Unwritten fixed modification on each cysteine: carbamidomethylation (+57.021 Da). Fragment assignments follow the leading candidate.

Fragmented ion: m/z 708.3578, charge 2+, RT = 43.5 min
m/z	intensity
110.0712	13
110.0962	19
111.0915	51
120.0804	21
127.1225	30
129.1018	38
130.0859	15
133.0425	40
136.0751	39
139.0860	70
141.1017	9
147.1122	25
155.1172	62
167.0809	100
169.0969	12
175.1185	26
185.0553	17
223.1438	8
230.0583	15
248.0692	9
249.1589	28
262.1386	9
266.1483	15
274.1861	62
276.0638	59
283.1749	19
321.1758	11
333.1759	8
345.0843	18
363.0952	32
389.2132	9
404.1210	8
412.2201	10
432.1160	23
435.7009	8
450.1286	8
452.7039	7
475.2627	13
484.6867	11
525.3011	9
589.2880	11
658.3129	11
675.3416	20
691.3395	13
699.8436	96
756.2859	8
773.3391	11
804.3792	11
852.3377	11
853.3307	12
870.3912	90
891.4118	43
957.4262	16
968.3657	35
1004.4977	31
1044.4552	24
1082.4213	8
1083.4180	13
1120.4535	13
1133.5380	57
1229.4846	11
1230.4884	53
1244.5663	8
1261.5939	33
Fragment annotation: 175.12: y1+ +R | 475.26: y4+ +QAT | 675.34: y6+ +AE | 804.38: y7+ +E | 891.41: y8+ +S | 1004.50: y9+ +L | 1133.54: y10+ +E | 1261.59: y11+ +Q | 155.12: b1+ +[Delta:H(2)C(2)]-K | 283.17: b2+ +Q | 412.22: b3+ +E | 525.30: b4+ +L | 658.31: y6-NH3+ | 1244.57: y11-NH3+ | 266.15: b2-NH3+ | 127.12: a1+ | 699.84: precursor-NH3++
Best hit: [Delta:H(2)C(2)]-KQELSEAEQATR (0.80)
Measured neutral mass: 1414.701 Da

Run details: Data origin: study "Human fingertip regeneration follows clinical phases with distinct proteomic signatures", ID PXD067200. The sample was prepared from Homo sapiens. The sample: material: wound fluid; clinical group: fingertip amputation wound; treatment: silicone finger cap. The digesting enzyme was trypsin. Recorded on Q Exactive HF.